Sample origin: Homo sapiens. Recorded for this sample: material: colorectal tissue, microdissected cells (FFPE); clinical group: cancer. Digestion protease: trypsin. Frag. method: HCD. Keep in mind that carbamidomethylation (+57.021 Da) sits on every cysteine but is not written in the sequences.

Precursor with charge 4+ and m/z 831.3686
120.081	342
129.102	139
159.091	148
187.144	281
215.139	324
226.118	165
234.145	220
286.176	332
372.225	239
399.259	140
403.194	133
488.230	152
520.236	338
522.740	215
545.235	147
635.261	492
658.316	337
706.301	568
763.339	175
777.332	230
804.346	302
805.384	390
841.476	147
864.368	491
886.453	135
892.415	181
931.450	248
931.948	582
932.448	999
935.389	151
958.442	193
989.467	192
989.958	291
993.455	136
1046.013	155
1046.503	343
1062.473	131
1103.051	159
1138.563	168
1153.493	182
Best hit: RGSDELFSTCVTNGPFIMSSNSASAAN(deam)GNDSK 90%
PTMs: deamidation on N27
Molecular formula: C135H212N40O54S2
Error: -1.8 ppm
Protein: Polypyrimidine tract-binding protein 1 (PTBP1, P26599)
Position in protein: 14-45
Protein's organism: Homo sapiens
Precursor neutral mass: 3321.445 Da
Residues the ladder does not order: R1-E5, V11-A23, G28-D30, S31-K32
Explained peaks: imm. F (120.081), y1-H2O+ (129.102), y2+ (234.145), b7++ (403.194), b9-H2O++ (488.230), y5+ (520.236), b5+ (545.235), y6+ (635.261), b6+ (658.316), y7+ (706.301), y8+ (777.332), b7+ (805.384), y9+ (864.368), b8+ (892.415), b17-H2O++ (932.448), b9+ (993.455), b10+ (1153.493)